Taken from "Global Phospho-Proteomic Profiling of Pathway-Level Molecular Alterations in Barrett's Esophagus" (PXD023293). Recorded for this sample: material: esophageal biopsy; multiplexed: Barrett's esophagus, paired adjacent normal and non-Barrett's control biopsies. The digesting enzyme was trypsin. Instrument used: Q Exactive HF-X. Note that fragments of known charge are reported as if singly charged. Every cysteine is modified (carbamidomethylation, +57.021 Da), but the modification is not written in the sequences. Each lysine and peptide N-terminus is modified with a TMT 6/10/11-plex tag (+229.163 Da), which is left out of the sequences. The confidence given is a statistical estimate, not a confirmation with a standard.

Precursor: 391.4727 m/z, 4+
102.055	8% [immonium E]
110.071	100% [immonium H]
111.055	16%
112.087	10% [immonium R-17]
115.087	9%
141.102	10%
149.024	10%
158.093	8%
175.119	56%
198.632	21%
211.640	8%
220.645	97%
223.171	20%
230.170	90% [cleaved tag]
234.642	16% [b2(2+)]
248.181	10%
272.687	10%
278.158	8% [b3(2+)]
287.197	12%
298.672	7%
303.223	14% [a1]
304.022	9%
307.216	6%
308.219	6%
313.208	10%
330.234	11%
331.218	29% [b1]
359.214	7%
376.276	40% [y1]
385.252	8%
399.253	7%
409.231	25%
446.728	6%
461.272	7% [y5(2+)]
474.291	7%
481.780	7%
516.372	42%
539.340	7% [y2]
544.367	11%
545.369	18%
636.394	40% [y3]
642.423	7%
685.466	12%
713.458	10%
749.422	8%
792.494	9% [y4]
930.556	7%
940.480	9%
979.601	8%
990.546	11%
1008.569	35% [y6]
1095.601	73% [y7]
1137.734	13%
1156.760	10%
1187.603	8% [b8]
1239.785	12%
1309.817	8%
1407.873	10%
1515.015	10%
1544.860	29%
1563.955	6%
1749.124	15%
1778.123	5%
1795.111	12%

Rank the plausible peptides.
* THSSERPYK	0.99